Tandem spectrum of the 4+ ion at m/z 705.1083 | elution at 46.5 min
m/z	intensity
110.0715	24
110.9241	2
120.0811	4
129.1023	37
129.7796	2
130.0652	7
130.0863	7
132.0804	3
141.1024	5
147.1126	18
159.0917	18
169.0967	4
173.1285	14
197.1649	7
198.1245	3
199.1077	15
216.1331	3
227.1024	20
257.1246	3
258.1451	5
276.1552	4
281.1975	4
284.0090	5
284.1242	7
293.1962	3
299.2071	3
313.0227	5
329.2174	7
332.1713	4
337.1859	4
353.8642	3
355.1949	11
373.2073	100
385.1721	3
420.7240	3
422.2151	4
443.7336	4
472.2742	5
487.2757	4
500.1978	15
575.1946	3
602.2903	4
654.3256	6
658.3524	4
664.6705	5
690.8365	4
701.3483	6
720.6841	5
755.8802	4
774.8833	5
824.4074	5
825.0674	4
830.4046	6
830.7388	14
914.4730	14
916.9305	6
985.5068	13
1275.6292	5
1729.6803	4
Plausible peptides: {"KSLPADTDGWVHLQFHAGQAWVPEK": "99%"}
Modified residues: none
Calculated mass: 2816.4034 Da
Precursor mass error: +0.2 ppm
Source protein: Developmental pluripotency-associated protein 4 (DPPA4, Q7L190)
Protein positions: 236-260
Taxon: Homo sapiens
Neutral mass: 2816.404 Da
Order taken from the database: K1-S2, P4-V11, L13-Q14, F15-H16, G18-A20
Assigned peaks: 147.1126 = y1 | 276.1552 = y2 | 373.2073 = y3 | 472.2742 = y4 | 658.3524 = y5 | 914.4730 = y8 | 985.5068 = y9 | 755.8802 = y13++ | 824.4074 = y14++ | 830.4046 = y22+++ | 216.1331 = b2 | 329.2174 = b3 | 654.3256 = b12++ | 774.8833 = b14++ | 720.6841 = b20+++ | 129.1023 = y1-H2O | 130.0863 = y1-NH3 | 258.1451 = y2-H2O | 355.1949 = y3-H2O | 690.8365 = y12-NH3++ | 198.1245 = b2-H2O | 199.1077 = b2-NH3 | 141.1024 = internal PA-CO | 169.0967 = internal PA | 227.1024 = internal PE | 257.1246 = internal AGQ | 284.1242 = internal PAD | 385.1721 = internal PADT | 500.1978 = internal PADTD | 110.0715 = imm(H) | 120.0811 = imm(F) | 159.0917 = imm(W) | 830.7388 = y22+++ iso1

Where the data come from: The sample was sourced from Homo sapiens. Fragmentation: HCD.